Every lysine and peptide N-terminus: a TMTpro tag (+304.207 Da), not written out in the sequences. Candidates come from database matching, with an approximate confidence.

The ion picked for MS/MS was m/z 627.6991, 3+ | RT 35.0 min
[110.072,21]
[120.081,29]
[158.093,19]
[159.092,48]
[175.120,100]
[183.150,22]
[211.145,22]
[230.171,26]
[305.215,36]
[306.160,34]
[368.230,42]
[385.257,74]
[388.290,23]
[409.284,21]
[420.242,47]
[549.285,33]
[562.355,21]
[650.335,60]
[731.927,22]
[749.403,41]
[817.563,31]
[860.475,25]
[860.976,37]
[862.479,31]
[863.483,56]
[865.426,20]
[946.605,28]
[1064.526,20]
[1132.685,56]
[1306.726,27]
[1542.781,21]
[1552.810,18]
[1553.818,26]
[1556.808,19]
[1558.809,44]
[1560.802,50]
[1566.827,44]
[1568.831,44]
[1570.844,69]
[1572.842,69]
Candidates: {"DETVWEKPLR": "very strong"}
Mods: only the fixed ones
Theoretical neutral mass: 1880.0653 Da
Mass error: +5.4 ppm
Intensity explained: 49%
Bond coverage: 8 of 9
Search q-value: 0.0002
Observed mass: 1880.075 Da
Residues the ladder does not order: P8-L9
Peak annotations:
[110.072,21] unassigned
[120.081,29] unassigned
[158.093,19] y1-NH3
[159.092,48] imm. W
[175.120,100] y1
[183.150,22] int(PL-CO)
[211.145,22] int(PL)
[230.171,26] unassigned
[305.215,36] whole tag
[306.160,34] unassigned
[368.230,42] y3-NH3
[385.257,74] y3
[388.290,23] unassigned
[409.284,21] y4^2
[420.242,47] b1
[549.285,33] b2
[562.355,21] int(EK)
[650.335,60] b3
[731.927,22] unassigned
[749.403,41] b4
[817.563,31] y4
[860.475,25] unassigned
[860.976,37] unassigned
[862.479,31] unassigned
[863.483,56] unassigned
[865.426,20] unassigned
[946.605,28] y5
[1064.526,20] b6
[1132.685,56] y6
[1306.726,27] unassigned
[1542.781,21] unassigned
[1552.810,18] unassigned
[1553.818,26] unassigned
[1556.808,19] unassigned
[1558.809,44] unassigned
[1560.802,50] unassigned
[1566.827,44] unassigned
[1568.831,44] unassigned
[1570.844,69] unassigned
[1572.842,69] unassigned

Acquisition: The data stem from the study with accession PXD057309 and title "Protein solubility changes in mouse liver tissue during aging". Material from Mus musculus was analysed. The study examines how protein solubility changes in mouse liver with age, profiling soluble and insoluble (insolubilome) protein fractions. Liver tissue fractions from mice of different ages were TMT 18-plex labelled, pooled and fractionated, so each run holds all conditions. The sample: run type: fraction series; material: liver; fraction: 40. Digest: trypsin. Instrument: Orbitrap Exploris 480, HCD.